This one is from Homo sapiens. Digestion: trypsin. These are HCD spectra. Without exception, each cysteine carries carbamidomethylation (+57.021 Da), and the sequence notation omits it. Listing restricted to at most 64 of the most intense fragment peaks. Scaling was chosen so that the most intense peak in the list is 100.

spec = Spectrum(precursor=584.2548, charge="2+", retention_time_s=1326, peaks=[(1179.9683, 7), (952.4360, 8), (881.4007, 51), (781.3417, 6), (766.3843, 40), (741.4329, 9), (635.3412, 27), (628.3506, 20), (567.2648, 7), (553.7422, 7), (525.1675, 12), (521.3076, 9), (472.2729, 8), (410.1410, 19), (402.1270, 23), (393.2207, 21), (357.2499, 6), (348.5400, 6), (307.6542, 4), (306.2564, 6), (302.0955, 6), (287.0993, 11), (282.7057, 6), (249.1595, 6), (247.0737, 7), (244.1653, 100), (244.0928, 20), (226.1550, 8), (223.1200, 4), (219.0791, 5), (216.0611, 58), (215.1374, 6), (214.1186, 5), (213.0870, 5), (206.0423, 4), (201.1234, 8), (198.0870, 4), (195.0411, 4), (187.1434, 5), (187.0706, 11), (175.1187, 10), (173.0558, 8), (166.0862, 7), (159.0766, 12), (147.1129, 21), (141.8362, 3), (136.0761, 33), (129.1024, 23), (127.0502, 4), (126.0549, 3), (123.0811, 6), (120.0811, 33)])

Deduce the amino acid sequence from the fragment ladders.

Precursor m/z 584.2548, charge 2+, neutral mass 1166.495 Da.

Beginning at water plus a proton (19.018), read the y ions from the C-terminus:
y1 147.1129: +128.0951 = K
y2 244.1653: +97.0524 = P
y3 357.2499: +113.0846 = L/I
y4 472.2729: +115.0230 = D
y5 635.3412: +163.0683 = Y
y6 766.3843: +131.0431 = M
y7 881.4007: +115.0164 = D
y8 952.4360: +71.0353 = A
Subtracting the last y ion from MH+: 215.07 = a gap, left open

Take a proton (1.007) as the start and read the b series from the N-terminus:
b? 216.0611: +215.0538 = a gap, left open
b? 287.0993: +71.0382 = A
b? 402.1270: +115.0277 = D

Reading, N- to C-terminus: [gap 215.0538]ADMYDLPK (unresolved stretches are given as masses). Any L could be I.

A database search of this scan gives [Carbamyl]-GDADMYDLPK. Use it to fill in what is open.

The gap of 215.0538 is [Carbamyl]-GD, calculated 215.054.
Calculated mass 1166.491 Da; observed 1166.495 Da.

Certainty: 99%
Matched peaks:
y1-H2O: 129.10
imm. Y: 136.08
y1: 147.11
int(DA-CO): 159.08
int(DA): 187.07
b2: 216.06
int(DM-CO): 219.08
y2-H2O: 226.16
y2: 244.17
int(DM): 247.07
b3: 287.10
y3: 357.25
b4: 402.13
int(DMY): 410.14
y4: 472.27
int(DMYD): 525.17
y5: 635.34
y6: 766.38
y7: 881.40
y8: 952.44